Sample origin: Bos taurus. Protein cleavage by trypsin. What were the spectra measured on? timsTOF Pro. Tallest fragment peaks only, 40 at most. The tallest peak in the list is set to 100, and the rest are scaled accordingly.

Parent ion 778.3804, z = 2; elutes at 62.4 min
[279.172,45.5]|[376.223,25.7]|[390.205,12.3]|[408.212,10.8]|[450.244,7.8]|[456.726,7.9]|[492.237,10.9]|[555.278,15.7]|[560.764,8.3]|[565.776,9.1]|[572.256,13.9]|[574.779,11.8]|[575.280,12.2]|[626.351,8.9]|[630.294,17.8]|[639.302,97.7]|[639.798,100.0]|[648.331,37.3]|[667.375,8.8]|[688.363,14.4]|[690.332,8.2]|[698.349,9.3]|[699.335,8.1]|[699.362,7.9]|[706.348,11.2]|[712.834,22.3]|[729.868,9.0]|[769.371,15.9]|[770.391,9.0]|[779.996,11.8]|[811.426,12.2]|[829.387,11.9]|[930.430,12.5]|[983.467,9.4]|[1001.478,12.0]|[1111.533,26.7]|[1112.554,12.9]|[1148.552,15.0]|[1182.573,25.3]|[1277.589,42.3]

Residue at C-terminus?
L/I, leucine or isoleucine.

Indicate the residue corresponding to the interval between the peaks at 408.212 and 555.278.
Between the peaks lies a gap of 147.066, matching phenylalanine (F), for which the residue mass is 147.068.

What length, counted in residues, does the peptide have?
Number of residues: 13.

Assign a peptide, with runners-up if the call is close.
1. ELAEEKETAFEFL	99%

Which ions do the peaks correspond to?
- 279.172: y2
- 408.212: y3
- 555.278: y4
- 572.256: b5
- 829.387: b7
- 930.430: b8
- 1001.478: b9
- 1148.552: b10
- 574.779: b10(2+)
- 1277.589: b11
- 639.302: b11(2+)
- 712.834: b12(2+)
- 390.205: y3-H2O
- 456.726: b8-H2O(2+)
- 983.467: b9-H2O
- 492.237: b9-H2O(2+)
- 565.776: b10-H2O(2+)
- 630.294: b11-H2O(2+)
- 769.371: parent-H2O(2+)
- 575.280: b10(2+)+i
- 639.798: b11(2+)+i

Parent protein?
Malate dehydrogenase, cytoplasmic (MDH1, Q3T145), residues 319 to 331.

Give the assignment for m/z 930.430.
m/z 930.430 is identified as b8, representing the first 8 residues (ELAEEKET), charge 1+.

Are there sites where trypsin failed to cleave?
The missed-cleavage count is 1, with no cut after K6.